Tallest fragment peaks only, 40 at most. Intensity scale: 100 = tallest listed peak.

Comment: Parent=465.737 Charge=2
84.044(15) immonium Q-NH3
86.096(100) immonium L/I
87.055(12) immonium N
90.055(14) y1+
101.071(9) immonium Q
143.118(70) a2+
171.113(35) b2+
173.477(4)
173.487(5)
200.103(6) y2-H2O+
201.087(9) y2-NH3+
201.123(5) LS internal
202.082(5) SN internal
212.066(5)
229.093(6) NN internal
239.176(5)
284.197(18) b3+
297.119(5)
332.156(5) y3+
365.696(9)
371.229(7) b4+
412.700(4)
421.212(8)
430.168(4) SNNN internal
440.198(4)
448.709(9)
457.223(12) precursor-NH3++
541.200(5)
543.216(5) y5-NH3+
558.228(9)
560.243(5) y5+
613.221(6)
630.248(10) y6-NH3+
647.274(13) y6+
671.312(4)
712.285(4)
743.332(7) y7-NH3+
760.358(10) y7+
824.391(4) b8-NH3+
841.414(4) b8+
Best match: GLLSNNNQA, very strong
PTMs: none; Chemical formula: C37H63N13O15; Bond coverage: 5 of 8; Protein: Ras GTPase-activating protein-binding protein 1 (G3BP1, Q13283); Residues: 96-104; Taxon: Homo sapiens; Precursor neutral mass: 929.459 Da; Residues whose order the peaks leave open: G1-L2, N7-Q8

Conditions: Sample from Homo sapiens. No protease was added before measurement. Setup: Orbitrap Fusion, HCD.